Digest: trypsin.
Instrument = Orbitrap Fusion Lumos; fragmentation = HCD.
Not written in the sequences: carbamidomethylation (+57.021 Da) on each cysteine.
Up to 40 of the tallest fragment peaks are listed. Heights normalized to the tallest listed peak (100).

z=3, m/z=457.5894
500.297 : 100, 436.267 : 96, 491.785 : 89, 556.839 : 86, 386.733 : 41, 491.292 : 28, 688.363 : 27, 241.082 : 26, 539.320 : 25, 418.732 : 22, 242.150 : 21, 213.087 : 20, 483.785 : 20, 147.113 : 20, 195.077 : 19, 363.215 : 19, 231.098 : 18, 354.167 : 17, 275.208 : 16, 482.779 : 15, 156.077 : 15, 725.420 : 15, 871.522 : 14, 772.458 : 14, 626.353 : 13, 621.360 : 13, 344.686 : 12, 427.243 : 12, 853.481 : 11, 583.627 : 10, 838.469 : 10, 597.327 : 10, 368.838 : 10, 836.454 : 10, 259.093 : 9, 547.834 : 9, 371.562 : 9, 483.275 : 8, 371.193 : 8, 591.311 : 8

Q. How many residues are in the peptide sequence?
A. It has 11 residues.

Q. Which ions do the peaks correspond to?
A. y1 +K (147.11), y2 +K (275.21), y6 (772.46), y6^2+ (386.73), y7 +V (871.52), y7^2+ (436.27), y8^2+ +Q (500.30), y9^2+ +L (556.84), y9^3+ (371.56), y10^2+ +E (621.36), b2 +EE (259.09), y8-17^2+ (491.79), b2-18 (241.08), b3-18 (354.17), a2 (231.10), internal LQ (242.15), internal ELQ (371.19)

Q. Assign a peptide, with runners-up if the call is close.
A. {"EELQVFRGHKK": "99%"}